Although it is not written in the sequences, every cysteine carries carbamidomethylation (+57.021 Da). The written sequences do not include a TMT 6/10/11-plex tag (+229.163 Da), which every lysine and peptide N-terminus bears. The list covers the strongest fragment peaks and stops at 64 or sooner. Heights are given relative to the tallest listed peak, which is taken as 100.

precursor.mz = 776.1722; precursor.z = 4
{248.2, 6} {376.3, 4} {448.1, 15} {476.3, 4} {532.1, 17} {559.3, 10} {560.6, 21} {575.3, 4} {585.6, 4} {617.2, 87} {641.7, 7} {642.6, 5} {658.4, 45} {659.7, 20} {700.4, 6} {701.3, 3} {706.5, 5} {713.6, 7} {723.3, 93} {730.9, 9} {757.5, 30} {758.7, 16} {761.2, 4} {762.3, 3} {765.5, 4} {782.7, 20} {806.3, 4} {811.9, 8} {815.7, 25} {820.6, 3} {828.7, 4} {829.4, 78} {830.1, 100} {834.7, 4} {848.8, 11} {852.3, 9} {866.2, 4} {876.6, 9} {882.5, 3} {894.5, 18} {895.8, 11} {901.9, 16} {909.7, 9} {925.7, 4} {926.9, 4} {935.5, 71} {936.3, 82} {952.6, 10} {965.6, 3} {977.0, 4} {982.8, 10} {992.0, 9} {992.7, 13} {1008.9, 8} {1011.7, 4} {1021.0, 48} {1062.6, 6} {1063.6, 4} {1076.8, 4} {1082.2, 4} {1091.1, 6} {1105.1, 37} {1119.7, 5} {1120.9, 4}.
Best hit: VSLDNQEATIVYQPHLISVEEMK
Match confidence: 70%
Measured neutral mass: 3100.660 Da
Assignments: 376.3: y1 | 765.5: y4 | 476.3: y6^2 | 706.5: y10^2 | 852.3: y12^2 | 901.9: y13^2 | 700.4: b11^2 | 894.5: b14^2 | 1119.7: b18^2

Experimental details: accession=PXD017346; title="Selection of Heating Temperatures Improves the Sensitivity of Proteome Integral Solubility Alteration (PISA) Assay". Organism(s): Homo sapiens. Sample details: material: cell line lysate. Digest: trypsin. Acquisition: CID on Orbitrap Fusion. Expect fragment mass errors of up to 0.5 m/z.